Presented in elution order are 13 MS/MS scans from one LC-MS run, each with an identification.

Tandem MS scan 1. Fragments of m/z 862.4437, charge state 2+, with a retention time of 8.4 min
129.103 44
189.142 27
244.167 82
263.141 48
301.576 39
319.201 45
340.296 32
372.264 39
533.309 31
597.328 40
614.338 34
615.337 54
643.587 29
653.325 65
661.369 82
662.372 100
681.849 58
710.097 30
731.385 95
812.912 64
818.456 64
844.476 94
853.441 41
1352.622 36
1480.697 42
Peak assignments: y2 +PK = 244.167 | y3 +K = 372.264 | y11²⁺ = 653.325 | y12²⁺ +G = 681.849 | y13²⁺ +V = 731.385 | y14²⁺ +Y = 812.912 | b2 +VY = 263.141 | b12 = 1352.622 | b13 +K = 1480.697 | y1-H2O = 129.103 | p-H2O²⁺ = 853.441
Top hit: VYVGPEHNQEAQKPK
Assignment confidence: very likely
Modifications: none | Formula: C76H118N22O24 | Monoisotopic mass: 1722.8689 Da | Precursor mass error: +2.3 ppm | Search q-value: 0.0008

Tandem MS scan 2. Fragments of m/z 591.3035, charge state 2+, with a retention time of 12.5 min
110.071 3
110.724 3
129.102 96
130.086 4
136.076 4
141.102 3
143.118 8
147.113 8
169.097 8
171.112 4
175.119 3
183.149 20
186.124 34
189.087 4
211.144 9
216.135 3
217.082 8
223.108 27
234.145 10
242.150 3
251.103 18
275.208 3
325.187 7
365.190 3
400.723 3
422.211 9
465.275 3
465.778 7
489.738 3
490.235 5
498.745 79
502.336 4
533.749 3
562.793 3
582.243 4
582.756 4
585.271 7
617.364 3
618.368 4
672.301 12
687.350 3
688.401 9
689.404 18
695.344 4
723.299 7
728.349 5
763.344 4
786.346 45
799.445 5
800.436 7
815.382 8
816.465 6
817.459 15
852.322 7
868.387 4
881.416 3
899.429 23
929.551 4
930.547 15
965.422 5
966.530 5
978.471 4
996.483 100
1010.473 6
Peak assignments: y1 +K = 147.113 | y2 +S = 234.145 | y4 +GM = 422.211 | y5 +Y = 585.271 | y6 +S = 672.301 | y7 +N = 786.346 | y8 +L = 899.429 | y9 +P = 996.483 | y9²⁺ = 498.745 | y10²⁺ +K = 562.793 | b2 +GK = 186.124 | y1-H2O = 129.102 | y1-NH3 = 130.086 | y2-H2O = 216.135 | y8-H2O = 881.416 | y9-H2O = 978.471 | y9-H2O²⁺ = 489.738 | y9-NH3²⁺ = 490.235 | b2-NH3 = 169.097 | internal-PL-CO = 183.149 | internal-PL = 211.144 | internal-SY-CO = 223.108 | internal-SY = 251.103 | internal-PLN = 325.187 | imm(Y) = 136.076
Top hit: GKPLNSYGMSK
Assignment confidence: near certain
Modifications: none | Formula: C51H84N14O16S | Monoisotopic mass: 1180.5910 Da | Precursor mass error: +1.2 ppm | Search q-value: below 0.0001

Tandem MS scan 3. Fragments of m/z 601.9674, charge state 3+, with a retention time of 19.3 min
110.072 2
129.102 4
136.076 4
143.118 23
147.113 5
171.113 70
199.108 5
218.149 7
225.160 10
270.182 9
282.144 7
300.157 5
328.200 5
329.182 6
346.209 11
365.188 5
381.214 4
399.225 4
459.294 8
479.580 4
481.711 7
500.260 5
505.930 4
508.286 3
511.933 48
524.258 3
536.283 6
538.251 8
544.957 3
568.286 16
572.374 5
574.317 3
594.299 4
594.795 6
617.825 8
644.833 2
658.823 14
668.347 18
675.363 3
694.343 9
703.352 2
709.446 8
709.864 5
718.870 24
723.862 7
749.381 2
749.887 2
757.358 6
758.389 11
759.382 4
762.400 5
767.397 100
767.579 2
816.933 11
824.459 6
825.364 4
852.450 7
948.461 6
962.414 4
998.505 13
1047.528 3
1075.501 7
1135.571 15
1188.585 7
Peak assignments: y1 +K = 147.113 | y5 = 574.317 | y6 +T = 675.363 | y7 +S = 762.400 | y9 +GE = 948.461 | y10 +V = 1047.528 | y15³⁺ = 568.286 | b5 = 594.299 | b6 +Y = 757.358 | y1-H2O = 129.102 | y6-H2O²⁺ = 329.182 | imm(H) = 110.072 | imm(Y) = 136.076
Top hit: TQHNLYVGESTAENIK
Assignment confidence: very likely
Modifications: none | Formula: C77H122N22O28 | Monoisotopic mass: 1802.8799 Da | Precursor mass error: +0.3 ppm | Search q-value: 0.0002

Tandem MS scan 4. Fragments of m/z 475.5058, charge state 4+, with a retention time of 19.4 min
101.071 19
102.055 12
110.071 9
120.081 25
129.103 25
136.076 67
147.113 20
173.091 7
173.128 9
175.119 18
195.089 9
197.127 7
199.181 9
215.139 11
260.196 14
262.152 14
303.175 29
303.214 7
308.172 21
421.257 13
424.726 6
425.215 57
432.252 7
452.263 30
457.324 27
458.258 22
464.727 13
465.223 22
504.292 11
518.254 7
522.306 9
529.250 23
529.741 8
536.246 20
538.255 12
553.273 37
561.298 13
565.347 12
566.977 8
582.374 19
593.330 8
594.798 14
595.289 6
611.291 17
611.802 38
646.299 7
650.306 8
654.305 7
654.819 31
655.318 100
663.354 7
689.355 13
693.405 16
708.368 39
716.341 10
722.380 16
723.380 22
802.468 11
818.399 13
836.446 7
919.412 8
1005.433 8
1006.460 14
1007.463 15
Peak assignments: y1 +R = 175.119 | y2 +K = 303.214 | y3 +E = 432.252 | y4 +E = 561.298 | y5 +Q = 689.355 | y6 +E = 818.399 | y8²⁺ +EQ = 538.255 | y9²⁺ +L = 594.798 | y13³⁺ = 566.977 | y7-H2O²⁺ = 464.727 | y7-NH3²⁺ = 465.223 | y8-H2O²⁺ = 529.250 | y8-NH3²⁺ = 529.741 | y10-NH3²⁺ = 650.306 | b4-H2O = 452.263 | b5-H2O = 565.347 | b6-H2O = 693.405 | a1 = 102.055 | a2 = 173.091 | imm(Q) = 101.071
Top hit: EALRLQLEQEQEEKR
Assignment confidence: near certain
Modifications: none | Formula: C79H135N25O29 | Monoisotopic mass: 1897.9858 Da | Precursor mass error: +4.4 ppm | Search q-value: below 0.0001
Probable co-eluting peptide: GHILTADYQYSR (3+), giving b2 = 195.089 | y2 = 262.152 | b3 = 308.172 | b4 = 421.257 | y3 = 425.215 | b5 = 522.306 | y4 = 553.273 | b7 = 708.368 | y5 = 716.341

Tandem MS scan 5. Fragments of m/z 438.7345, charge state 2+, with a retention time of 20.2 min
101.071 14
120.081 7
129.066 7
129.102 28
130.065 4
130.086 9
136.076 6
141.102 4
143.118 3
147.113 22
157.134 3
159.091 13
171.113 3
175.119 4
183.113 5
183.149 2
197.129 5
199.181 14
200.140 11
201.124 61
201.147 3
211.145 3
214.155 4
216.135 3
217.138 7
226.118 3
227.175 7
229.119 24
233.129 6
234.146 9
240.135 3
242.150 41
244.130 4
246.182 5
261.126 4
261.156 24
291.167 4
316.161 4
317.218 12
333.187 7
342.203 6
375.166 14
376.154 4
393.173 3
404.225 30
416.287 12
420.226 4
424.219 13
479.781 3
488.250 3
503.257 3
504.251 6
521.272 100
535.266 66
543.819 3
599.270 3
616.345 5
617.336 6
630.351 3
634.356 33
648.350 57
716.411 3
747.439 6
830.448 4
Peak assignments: y1 +R = 175.119 | y3 +TG = 333.187 | y4 +A = 404.225 | y5 +M = 535.266 | y6 +I = 648.350 | b2 +DI = 229.119 | b3 +I = 342.203 | y3-NH3 = 316.161 | a2 = 201.124
Top hit: DIIMATGR
Assignment confidence: near certain
Modifications: none | Formula: C36H65N11O12S | Monoisotopic mass: 875.4535 Da | Precursor mass error: +1.1 ppm | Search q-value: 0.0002
Probable co-eluting peptide: GAILPYNK (2+), giving b2 = 129.066 | y1 = 147.113 | b3 = 242.150 | y2 = 261.156 | y3 = 424.219 | y4 = 521.272 | y5 = 634.356 | y6 = 747.439

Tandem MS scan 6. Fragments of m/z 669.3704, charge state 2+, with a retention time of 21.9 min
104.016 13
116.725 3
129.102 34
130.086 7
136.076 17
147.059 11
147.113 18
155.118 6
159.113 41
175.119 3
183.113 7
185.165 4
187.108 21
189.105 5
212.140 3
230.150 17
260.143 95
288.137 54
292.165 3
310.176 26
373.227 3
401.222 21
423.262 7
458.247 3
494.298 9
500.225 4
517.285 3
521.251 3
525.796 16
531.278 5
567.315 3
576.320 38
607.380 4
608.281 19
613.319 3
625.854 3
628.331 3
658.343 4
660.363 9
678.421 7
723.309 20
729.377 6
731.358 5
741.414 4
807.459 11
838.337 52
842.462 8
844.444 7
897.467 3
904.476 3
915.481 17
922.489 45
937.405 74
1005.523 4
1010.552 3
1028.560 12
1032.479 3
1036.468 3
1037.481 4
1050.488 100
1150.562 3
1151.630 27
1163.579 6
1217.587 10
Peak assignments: y1 +K = 147.113 | y2 +Y = 310.176 | y3 +L = 423.262 | y4 +A = 494.298 | y5 +L = 607.380 | y6 +A = 678.421 | y7 +E = 807.459 | y8 +D = 922.489 | y9²⁺ +K = 525.796 | y10 +T = 1151.630 | y10²⁺ = 576.320 | y11²⁺ +V = 625.854 | b2 +SV = 187.108 | b5 +TKD = 531.278 | b7 +EA = 731.358 | b8 +L = 844.444 | b9 +A = 915.481 | b9²⁺ = 458.247 | b10 +L = 1028.560 | y1-H2O = 129.102 | y1-NH3 = 130.086 | y2-H2O = 292.165 | y8-H2O = 904.476 | y9-NH3²⁺ = 517.285 | y10-H2O²⁺ = 567.315 | b9-H2O = 897.467 | b10-H2O = 1010.552 | a2 = 159.113 | p-H2O²⁺ = 660.363 | imm(Y) = 136.076
Top hit: SVTKDEALALYK
Assignment confidence: near certain
Modifications: none | Formula: C60H100N14O20 | Monoisotopic mass: 1336.7238 Da | Precursor mass error: +1.8 ppm | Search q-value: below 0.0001

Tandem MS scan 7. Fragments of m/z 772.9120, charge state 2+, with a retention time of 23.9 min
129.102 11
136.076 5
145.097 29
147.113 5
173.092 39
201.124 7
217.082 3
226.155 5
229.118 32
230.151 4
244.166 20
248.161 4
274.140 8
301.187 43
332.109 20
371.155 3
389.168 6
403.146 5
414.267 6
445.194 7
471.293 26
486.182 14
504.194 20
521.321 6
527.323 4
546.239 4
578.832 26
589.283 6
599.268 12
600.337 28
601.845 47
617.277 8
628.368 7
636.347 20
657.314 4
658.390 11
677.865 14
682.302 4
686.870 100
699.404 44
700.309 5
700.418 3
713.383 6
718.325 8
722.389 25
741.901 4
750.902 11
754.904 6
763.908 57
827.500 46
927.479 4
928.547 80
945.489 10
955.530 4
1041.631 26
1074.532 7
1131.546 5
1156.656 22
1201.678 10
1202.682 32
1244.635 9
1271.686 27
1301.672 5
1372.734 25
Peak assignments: y1 +K = 147.113 | y2 +P = 244.166 | y3 +G = 301.187 | y4 +I = 414.267 | y5 +G = 471.293 | y6 +E = 600.337 | y7 +V = 699.404 | y8 +K = 827.500 | y9 +T = 928.547 | y10 +L = 1041.631 | y10²⁺ = 521.321 | y11 +D = 1156.656 | y11²⁺ = 578.832 | y12 +D = 1271.686 | y12²⁺ = 636.347 | y13 +T = 1372.734 | y13²⁺ = 686.870 | y14²⁺ +A = 722.389 | b2 +TA = 173.092 | b3 +T = 274.140 | b4 +D = 389.168 | b5 +D = 504.194 | b6 +L = 617.277 | b7 +T = 718.325 | b9 +KV = 945.489 | b10 +E = 1074.532 | b11 +G = 1131.546 | b12 +I = 1244.635 | y1-H2O = 129.102 | y2-H2O = 226.155 | y13-H2O²⁺ = 677.865 | y14-H2O²⁺ = 713.383 | b4-H2O = 371.155 | b5-H2O = 486.182 | b6-H2O = 599.268 | b7-H2O = 700.309 | b9-H2O = 927.479 | a2 = 145.097 | a6 = 589.283 | p-H2O²⁺ = 763.908 | internal-DL-CO = 201.124 | internal-TD = 217.082 | internal-DL = 229.118 | internal-TK = 230.151 | internal-TDD = 332.109 | internal-ATDD = 403.146 | internal-TDDL = 445.194
Top hit: TATDDLTKVEGIGPK
Assignment confidence: near certain
Modifications: none | Formula: C66H113N17O25 | Monoisotopic mass: 1543.8094 Da | Precursor mass error: +0.1 ppm | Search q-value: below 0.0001

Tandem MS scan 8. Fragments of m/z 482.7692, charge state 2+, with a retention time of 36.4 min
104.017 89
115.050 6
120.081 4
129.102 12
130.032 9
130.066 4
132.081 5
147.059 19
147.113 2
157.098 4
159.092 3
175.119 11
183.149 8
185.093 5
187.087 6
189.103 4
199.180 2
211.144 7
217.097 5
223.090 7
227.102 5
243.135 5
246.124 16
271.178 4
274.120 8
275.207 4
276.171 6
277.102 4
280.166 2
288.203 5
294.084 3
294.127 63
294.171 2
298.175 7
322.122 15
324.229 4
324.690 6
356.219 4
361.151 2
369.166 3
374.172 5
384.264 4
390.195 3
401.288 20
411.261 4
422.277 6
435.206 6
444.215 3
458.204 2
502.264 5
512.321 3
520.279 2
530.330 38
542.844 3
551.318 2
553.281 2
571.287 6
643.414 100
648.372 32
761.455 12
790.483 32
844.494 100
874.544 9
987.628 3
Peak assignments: y1 +R = 175.119 | y2 +I = 288.203 | y3 +L = 401.288 | y4 +E = 530.330 | y5 +L = 643.414 | y6 +F = 790.483 | b2 +C[+71.0371]F = 322.122 | b3 +L = 435.206 | y2-NH3 = 271.178 | y3-NH3 = 384.264 | y4-H2O = 512.321 | a1 = 147.059 | a2 = 294.127 | internal-LE = 243.135 | internal-LEL = 356.219 | imm(F) = 120.081
Top hit: C[+71.0371]FLELIR
Assignment confidence: very likely
Probable co-eluting peptide: SWSPIILPEFKK (3+), giving y1 = 147.113 | b2 = 274.120 | y2 = 275.207 | b3 = 361.151 | y3 = 422.277 | b4 = 458.204 | y4 = 551.318 | b5 = 571.287 | y5 = 648.372 | y6 = 761.455 | y7 = 874.544 | y8 = 987.628

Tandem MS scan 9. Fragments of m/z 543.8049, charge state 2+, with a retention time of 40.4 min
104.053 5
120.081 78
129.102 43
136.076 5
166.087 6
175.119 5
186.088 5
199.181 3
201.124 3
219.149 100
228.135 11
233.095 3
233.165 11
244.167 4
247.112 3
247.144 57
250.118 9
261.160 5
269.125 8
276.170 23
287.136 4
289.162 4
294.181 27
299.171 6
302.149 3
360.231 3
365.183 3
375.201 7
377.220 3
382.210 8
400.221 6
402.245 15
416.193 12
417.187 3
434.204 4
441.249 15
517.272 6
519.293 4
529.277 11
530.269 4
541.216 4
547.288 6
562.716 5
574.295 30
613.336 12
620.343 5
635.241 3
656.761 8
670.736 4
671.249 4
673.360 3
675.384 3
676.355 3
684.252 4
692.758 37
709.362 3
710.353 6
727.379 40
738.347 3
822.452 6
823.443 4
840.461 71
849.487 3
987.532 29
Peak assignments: y1 +F = 166.087 | y2 +K = 294.181 | y3 +F = 441.249 | y5 +AT = 613.336 | y6 +N = 727.379 | y7 +L = 840.461 | y8 +F = 987.532 | b2 +VF = 247.144 | b3 +L = 360.231 | y2-H2O = 276.170 | y6-H2O = 709.362 | y6-NH3 = 710.353 | y7-H2O = 822.452 | y7-NH3 = 823.443 | a2 = 219.149 | internal-NA = 186.088 | internal-LN = 228.135 | internal-FL-CO = 233.165 | internal-FL = 261.160 | internal-NAT-H2O = 269.125 | internal-NAT = 287.136 | internal-LNA = 299.171 | internal-FLN = 375.201 | internal-TFK = 377.220 | internal-LNAT = 400.221 | internal-NATF = 434.204 | imm(F) = 120.081
Top hit: VFLNATFKF
Assignment confidence: near certain
Modifications: none | Formula: C55H79N11O12 | Monoisotopic mass: 1085.5910 Da | Precursor mass error: +3.9 ppm | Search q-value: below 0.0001

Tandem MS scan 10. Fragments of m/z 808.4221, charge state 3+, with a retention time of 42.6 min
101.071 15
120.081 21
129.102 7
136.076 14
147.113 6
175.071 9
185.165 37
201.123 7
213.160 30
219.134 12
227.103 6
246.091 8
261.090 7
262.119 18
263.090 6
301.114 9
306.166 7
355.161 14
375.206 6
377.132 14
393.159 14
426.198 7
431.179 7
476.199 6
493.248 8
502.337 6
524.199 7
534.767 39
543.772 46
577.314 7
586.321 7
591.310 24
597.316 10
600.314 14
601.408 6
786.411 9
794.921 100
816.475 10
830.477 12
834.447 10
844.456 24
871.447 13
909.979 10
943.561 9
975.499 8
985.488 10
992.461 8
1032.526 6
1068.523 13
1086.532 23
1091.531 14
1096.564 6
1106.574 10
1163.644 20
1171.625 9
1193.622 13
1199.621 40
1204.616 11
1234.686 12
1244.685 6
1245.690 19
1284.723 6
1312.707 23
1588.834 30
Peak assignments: y1 +K = 147.113 | y4 +LNK = 502.337 | y5 +V = 601.408 | y7 +ND = 830.477 | y8 +I = 943.561 | y10 +GY = 1163.644 | y11 +A = 1234.686 | y14 +PEQ = 1588.834 | y14²⁺ = 794.921 | y15²⁺ +V = 844.456 | y16²⁺ +M = 909.979 | y17²⁺ +M = 975.499 | y18²⁺ +N = 1032.526 | b2 +VL = 213.160 | y1-H2O = 129.102 | y14-NH3²⁺ = 786.411 | a2 = 185.165 | internal-PEQ = 355.161 | internal-LFN = 375.206 | internal-NMM = 377.132 | internal-FNM = 393.159 | internal-PEQA = 426.198 | internal-NMMV = 476.199 | internal-FNMM = 524.199 | imm(Q) = 101.071 | imm(F) = 120.081 | imm(Y) = 136.076
Top hit: VLFNMMVPEQAGYINDVLNKK
Assignment confidence: near certain
Modifications: none | Formula: C109H175N27O31S2 | Monoisotopic mass: 2422.2389 Da | Precursor mass error: +2.3 ppm | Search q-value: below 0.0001

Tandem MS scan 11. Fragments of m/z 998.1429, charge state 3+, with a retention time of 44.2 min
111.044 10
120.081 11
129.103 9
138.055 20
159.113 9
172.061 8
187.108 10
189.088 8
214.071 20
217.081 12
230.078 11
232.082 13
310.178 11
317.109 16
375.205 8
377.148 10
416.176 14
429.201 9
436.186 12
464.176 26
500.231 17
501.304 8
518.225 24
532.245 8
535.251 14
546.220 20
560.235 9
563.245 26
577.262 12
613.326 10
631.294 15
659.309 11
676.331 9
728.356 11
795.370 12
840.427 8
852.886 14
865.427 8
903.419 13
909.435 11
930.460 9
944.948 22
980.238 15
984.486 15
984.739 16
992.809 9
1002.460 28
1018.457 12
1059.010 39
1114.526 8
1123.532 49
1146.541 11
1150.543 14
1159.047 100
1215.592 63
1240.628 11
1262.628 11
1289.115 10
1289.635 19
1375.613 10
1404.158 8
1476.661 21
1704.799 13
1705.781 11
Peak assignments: y2 +YK = 310.178 | y8 = 903.419 | y9 +D = 1018.457 | y10 +K = 1146.541 | y11²⁺ +D = 631.294 | y12 +N = 1375.613 | y13 +T = 1476.661 | y14²⁺ +I = 795.370 | y15 +D = 1704.799 | y15²⁺ = 852.886 | y16²⁺ +I = 909.435 | y17²⁺ +A = 944.948 | y18²⁺ +D = 1002.460 | y19²⁺ +L = 1059.010 | y20²⁺ +E = 1123.532 | y21²⁺ +A = 1159.047 | y22²⁺ +L = 1215.592 | y23²⁺ +F = 1289.115 | b2 +VS = 187.108 | b4 +DN = 416.176 | b5 +F = 563.245 | b6 +L = 676.331 | y1-H2O = 129.103 | y20-H2O²⁺ = 1114.526 | y21-NH3²⁺ = 1150.543 | b5-NH3 = 546.220 | b6-NH3 = 659.309 | a2 = 159.113 | a5 = 535.251 | internal-DN = 230.078 | internal-SDN = 317.109 | internal-NFL = 375.205 | internal-DNF = 377.148 | internal-AELD = 429.201 | internal-FSNS = 436.186 | internal-SDNF = 464.176 | imm(F) = 120.081
Top hit: VSDNFLAELDAIDITNDKDFSNSSAYK
Assignment confidence: near certain
Modifications: none | Formula: C130H198N32O49 | Monoisotopic mass: 2991.3985 Da | Precursor mass error: +2.8 ppm | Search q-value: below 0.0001

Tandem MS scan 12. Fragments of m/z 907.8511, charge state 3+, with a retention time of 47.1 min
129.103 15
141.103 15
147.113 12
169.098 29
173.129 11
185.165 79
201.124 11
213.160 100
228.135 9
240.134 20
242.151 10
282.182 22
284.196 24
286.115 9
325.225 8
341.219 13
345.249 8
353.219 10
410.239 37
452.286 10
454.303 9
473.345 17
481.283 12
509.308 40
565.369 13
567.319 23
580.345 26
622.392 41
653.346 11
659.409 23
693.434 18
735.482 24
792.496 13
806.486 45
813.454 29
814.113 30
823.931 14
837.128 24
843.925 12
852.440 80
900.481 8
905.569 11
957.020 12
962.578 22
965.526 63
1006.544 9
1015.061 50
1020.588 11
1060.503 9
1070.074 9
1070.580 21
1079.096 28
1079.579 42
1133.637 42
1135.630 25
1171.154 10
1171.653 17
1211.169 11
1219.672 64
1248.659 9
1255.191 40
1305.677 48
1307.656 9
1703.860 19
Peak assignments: y1 +K = 147.113 | y3 +VV = 345.249 | y3²⁺ = 173.129 | y4 +K = 473.345 | y6 +AD = 659.409 | y7 +F = 806.486 | y9 +GV = 962.578 | y11 +GN = 1133.637 | y11²⁺ = 567.319 | y12 +D = 1248.659 | y13 +G = 1305.677 | y13²⁺ = 653.346 | y17²⁺ = 823.931 | y18 +G = 1703.860 | y18²⁺ = 852.440 | y20²⁺ +LL = 965.526 | y21²⁺ +V = 1015.061 | y22²⁺ +Q = 1079.096 | y23²⁺ +L = 1135.630 | y24²⁺ +A = 1171.154 | y25²⁺ +P = 1219.672 | y25³⁺ = 813.454 | y26²⁺ +A = 1255.191 | y26³⁺ = 837.128 | b2 +LV = 213.160 | b3 +A = 284.196 | b5 +PA = 452.286 | b6 +L = 565.369 | b7 +Q = 693.434 | b8 +V = 792.496 | b9 +L = 905.569 | y1-H2O = 129.103 | y18-NH3²⁺ = 843.925 | y19-NH3²⁺ = 900.481 | y20-NH3²⁺ = 957.020 | y21-NH3²⁺ = 1006.544 | y22-H2O²⁺ = 1070.074 | y22-NH3²⁺ = 1070.580 | y25-NH3²⁺ = 1211.169 | a2 = 185.165 | internal-AP-CO = 141.103 | internal-AP = 169.098 | internal-QV = 228.135 | internal-APA = 240.134 | internal-LQ = 242.151 | internal-PAL = 282.182 | internal-GGGN = 286.115 | internal-LQV = 341.219 | internal-APAL = 353.219 | internal-PALQ = 410.239 | internal-LQVL = 454.303 | internal-PALQV = 509.308 | internal-PALQVL = 622.392 | y24²⁺+i = 1171.653
Top hit: LVAPALQVLLGGGNLGDGNGVFADKVVK
Assignment confidence: near certain
Modifications: none | Formula: C123H205N33O36 | Monoisotopic mass: 2720.5225 Da | Precursor mass error: +3.3 ppm | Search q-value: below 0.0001

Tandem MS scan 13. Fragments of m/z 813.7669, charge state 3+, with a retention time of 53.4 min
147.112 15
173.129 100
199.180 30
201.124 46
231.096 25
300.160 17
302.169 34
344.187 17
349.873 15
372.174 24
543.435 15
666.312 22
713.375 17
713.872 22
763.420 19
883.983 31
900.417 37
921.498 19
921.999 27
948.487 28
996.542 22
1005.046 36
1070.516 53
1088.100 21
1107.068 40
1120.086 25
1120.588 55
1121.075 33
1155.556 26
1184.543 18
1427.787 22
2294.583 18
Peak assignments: y1 +K = 147.112 | y6 = 666.312 | y8 +SF = 900.417 | y10 +GL = 1070.516 | y13²⁺ +INK = 713.375 | y16²⁺ +ELV = 883.983 | y17²⁺ +E = 948.487 | y18²⁺ +L = 1005.046 | y20²⁺ +TE = 1120.086 | b2 +SL = 201.124 | b3 +T = 302.169 | b9-H2O = 996.542 | a2 = 173.129 | internal-TE = 231.096 | internal-ELE = 372.174 | y13²⁺+i = 713.872 | y20²⁺+i = 1120.588
Top hit: SLTELEELVINKGLSFGM(+15.99)DLSK
Assignment confidence: very likely
Modifications: oxidation on M18 | Formula: C107H179N25O37S | Monoisotopic mass: 2438.2614 Da | Precursor mass error: +7.1 ppm | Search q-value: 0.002

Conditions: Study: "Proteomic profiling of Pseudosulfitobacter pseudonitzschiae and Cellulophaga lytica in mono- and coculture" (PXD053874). The study's record names Cellulophaga lytica and Pseudosulfitobacter pseudonitzschiae. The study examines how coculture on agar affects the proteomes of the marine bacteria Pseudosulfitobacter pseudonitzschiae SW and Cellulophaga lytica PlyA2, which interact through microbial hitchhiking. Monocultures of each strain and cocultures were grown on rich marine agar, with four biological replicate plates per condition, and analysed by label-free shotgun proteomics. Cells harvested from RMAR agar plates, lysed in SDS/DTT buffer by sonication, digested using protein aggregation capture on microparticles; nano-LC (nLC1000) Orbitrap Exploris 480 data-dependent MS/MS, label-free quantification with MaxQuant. Sample conditions: material: cells from agar colonies; medium: RMAR agar (1.2% agar). The protease used was trypsin. Instrument: Orbitrap Exploris 480, HCD.